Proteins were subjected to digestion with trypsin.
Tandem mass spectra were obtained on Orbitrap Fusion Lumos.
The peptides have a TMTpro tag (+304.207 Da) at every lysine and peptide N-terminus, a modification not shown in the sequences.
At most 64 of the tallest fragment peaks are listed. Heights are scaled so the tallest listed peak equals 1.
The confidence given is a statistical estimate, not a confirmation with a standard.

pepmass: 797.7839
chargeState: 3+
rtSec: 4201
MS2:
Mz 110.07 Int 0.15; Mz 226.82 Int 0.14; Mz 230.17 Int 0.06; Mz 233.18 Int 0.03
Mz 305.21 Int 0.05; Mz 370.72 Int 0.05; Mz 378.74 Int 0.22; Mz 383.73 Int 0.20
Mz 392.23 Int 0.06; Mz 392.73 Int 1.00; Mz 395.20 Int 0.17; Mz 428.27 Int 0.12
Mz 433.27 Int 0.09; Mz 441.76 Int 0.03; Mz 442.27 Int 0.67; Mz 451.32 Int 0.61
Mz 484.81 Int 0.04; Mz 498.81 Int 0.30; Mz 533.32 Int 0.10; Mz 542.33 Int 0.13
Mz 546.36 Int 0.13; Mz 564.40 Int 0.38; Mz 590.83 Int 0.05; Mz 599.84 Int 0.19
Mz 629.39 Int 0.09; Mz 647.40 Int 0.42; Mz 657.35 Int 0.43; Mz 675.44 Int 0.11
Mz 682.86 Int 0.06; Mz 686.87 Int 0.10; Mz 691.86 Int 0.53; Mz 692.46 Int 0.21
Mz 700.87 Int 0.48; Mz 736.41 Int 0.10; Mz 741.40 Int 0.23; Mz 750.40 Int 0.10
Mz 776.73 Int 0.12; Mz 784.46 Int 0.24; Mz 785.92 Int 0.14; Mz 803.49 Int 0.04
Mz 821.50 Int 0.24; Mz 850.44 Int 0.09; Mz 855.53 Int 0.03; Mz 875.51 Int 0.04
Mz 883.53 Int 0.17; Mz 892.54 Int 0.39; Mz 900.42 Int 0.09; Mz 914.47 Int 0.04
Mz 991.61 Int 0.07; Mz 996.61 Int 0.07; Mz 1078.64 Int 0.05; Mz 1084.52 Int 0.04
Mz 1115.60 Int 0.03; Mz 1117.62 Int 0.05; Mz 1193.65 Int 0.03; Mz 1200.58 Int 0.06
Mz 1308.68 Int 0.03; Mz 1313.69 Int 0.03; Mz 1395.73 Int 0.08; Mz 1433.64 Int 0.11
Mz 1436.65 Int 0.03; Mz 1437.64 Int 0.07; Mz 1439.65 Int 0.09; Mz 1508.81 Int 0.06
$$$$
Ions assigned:
451.32: y1
564.40: y2
692.46: y3
821.50: y4
892.54: y5
991.61: y6
1078.64: y7
1308.68: y9
1395.73: y10
1508.81: y11
433.27: b1
546.36: b2
647.40: b3
784.46: b4
392.73: b4²⁺
883.53: b5
442.27: b5²⁺
996.61: b6
498.81: b6²⁺
542.33: b7²⁺
599.84: b8²⁺
1313.69: b9
657.35: b9²⁺
700.87: b10²⁺
750.40: b11²⁺
785.92: b12²⁺
850.44: b13²⁺
914.47: b14²⁺
675.44: y3-NH3
803.49: y4-H2O
875.51: y5-NH3
629.39: b3-H2O
383.73: b4-H2O²⁺
533.32: b7-H2O²⁺
590.83: b8-H2O²⁺
691.86: b10-H2O²⁺
741.40: b11-H2O²⁺
855.53: a5
110.07: H immonium
305.21: whole tag
What it could be:
1. QLTHVLSDDSVAEQLK (99%)
PTMs: only the fixed ones; Molecular formula: C92[13C]14H177N23[15N]4O34; Calculated monoisotopic mass: 2390.3302 Da; Intensity explained: 82%; Precursor neutral mass: 2390.330 Da; Order taken from the database: none